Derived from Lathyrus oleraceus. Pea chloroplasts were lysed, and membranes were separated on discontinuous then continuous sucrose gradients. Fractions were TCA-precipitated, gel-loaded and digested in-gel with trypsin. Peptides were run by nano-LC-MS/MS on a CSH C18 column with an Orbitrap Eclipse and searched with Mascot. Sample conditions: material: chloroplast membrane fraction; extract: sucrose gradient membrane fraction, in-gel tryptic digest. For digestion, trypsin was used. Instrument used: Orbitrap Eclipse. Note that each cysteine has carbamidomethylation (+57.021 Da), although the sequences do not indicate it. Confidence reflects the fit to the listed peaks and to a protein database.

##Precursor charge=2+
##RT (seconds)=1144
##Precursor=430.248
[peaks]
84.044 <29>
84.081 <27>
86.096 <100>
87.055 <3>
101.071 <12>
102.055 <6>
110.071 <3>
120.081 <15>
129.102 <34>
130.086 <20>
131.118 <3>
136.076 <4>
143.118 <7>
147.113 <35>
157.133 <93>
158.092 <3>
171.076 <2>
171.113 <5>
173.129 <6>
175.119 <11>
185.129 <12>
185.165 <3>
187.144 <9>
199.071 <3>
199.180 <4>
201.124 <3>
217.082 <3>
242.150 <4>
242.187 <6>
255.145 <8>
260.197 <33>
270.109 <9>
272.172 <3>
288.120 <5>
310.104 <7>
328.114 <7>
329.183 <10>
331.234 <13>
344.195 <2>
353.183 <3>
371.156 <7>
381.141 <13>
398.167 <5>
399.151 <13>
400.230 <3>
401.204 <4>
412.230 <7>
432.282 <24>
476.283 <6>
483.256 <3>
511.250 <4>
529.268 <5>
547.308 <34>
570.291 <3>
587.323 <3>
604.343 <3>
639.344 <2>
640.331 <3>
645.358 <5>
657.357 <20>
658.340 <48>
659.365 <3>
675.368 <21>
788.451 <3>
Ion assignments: {"147.113": "y_1 +K", "260.197": "y_2 +L", "331.234": "y_3 +A", "432.282": "y_4 +T", "547.308": "y_5 +N[+0.9840]", "675.368": "y_6 +Q", "788.451": "y_7 +L", "185.129": "b_2 +AL", "129.102": "y_1-H2O", "130.086": "y_1-NH3", "242.187": "y_2-H2O", "657.357": "y_6-H2O", "658.340": "y_6-NH3", "329.183": "y_6-H2O^2+", "511.250": "b_5-H2O", "157.133": "a_2", "199.071": "int(N[+0.9840]T-H2O)", "217.082": "int(N[+0.9840]T)", "242.150": "int(LQ)", "270.109": "int(N[+0.9840]TA-H2O)", "288.120": "int(N[+0.9840]TA)", "401.204": "int(N[+0.9840]TAL)", "84.044": "imm. Q-NH3", "84.081": "imm. K-NH3", "86.096": "imm. L/I", "101.071": "imm. Q"}
Putative peptide: ALQN[+0.9840]TALK
Confidence in the match: very high
PTMs: deamidation on N4; Formula: C37H66N10O13; Matched intensity: 75%; Bond coverage: 7 of 7; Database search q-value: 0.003